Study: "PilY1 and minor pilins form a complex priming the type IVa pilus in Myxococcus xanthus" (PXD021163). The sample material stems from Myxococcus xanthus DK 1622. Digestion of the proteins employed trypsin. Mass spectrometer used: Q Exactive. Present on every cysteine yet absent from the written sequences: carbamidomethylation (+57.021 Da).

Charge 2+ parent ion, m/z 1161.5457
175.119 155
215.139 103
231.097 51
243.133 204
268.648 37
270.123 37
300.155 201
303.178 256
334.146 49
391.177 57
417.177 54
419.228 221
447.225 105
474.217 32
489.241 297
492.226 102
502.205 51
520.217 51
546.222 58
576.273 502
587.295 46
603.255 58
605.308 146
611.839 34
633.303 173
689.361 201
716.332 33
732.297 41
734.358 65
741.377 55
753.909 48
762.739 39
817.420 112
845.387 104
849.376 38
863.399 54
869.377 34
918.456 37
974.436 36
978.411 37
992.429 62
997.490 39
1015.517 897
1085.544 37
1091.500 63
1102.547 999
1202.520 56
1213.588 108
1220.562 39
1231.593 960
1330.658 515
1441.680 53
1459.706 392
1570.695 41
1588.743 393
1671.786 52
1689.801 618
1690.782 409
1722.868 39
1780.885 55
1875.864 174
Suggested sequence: LEGFWTEEVESPTQLSGEQR [secure]
Mods: none | Chemical formula: C101H152N26O37 | Error: -1.9 ppm | Intensity explained: 88% | Bonds covered: 17 of 19 | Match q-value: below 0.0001 | Protein: BatD protein (MXAN_5660, Q1D0M5) | Protein positions: 226-245 | Observed mass: 2321.077 Da | Stretches of unproven order: L1-E2, G17-E18
Assignments: 175.119 y1 +R; 303.178 y2 +Q; 489.241 y4 +GE; 576.273 y5 +S; 689.361 y6 +L; 817.420 y7 +Q; 918.456 y8 +T; 1015.517 y9 +P; 1102.547 y10 +S; 1231.593 y11 +E; 1330.658 y12 +V; 1459.706 y13 +E; 1588.743 y14 +E; 1689.801 y15 +T; 845.387 y15^2; 1875.864 y16 +W; 243.133 b2 +LE; 300.155 b3 +G; 447.225 b4 +F; 633.303 b5 +W; 734.358 b6 +T; 863.399 b7 +E; 992.429 b8 +E; 1091.500 b9 +V; 1220.562 b10 +E; 997.490 y9-H2O; 1085.544 y10-NH3; 1213.588 y11-H2O; 1441.680 y13-H2O; 1671.786 y15-H2O; 716.332 b6-H2O; 974.436 b8-H2O; 1202.520 b10-H2O; 215.139 a2; 419.228 a4; 605.308 a5; 231.097 int(TE); 391.177 int(GFW); 417.177 int(WTE); 492.226 int(GFWT); 520.217 int(EGFW); 546.222 int(WTEE)